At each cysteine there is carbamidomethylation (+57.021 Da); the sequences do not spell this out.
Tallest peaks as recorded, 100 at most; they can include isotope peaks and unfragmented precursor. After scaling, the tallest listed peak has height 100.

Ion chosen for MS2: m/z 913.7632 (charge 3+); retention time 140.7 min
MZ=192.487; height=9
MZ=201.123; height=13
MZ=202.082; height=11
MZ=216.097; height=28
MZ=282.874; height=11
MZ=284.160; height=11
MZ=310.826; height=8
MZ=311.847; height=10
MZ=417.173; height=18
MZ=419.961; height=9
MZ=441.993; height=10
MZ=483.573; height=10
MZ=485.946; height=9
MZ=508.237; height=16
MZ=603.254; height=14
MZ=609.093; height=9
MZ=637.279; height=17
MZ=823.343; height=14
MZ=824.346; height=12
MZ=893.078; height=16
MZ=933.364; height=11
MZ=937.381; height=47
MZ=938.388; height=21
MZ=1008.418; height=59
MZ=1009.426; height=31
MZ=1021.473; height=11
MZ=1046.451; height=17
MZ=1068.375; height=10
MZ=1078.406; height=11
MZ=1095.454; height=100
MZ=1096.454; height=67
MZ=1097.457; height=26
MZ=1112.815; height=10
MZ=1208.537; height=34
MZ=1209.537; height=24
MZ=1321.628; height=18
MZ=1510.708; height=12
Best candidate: SQNSWGTGDLLATSLISANGEEMAMR - 99%
Intensity explained: 78%; Cleavages seen: 13 of 25; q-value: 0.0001; From protein: Lamin A (LMNA, A0A671W445); Neutral mass: 2738.268 Da; Residues the ladder does not order: S1-Q2, N3-S4, G6-D9, L11-S14, G20-E21, M23-R26
Fragment assignments: 201.12 [internal SL]; 202.08 [internal NS]; 216.10 [b2]; 417.17 [b4]; 508.24 [y4]; 603.25 [b5]; 637.28 [y5]; 823.34 [y7]; 824.35 [y7+i]; 933.36 [b9]; 937.38 [y8]; 938.39 [y8+i]; 1008.42 [y9]; 1009.43 [y9+i]; 1046.45 [b10]; 1095.45 [y10]; 1096.45 [y10+i]; 1097.46 [y10+2i]; 1208.54 [y11]; 1209.54 [y11+i]; 1321.63 [y12]

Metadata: The sample was sourced from Sparus aurata. Conditions of this sample: material: skin mucus; treatment: hypoxia. Protease for the digest: trypsin. Data were collected on Q Exactive.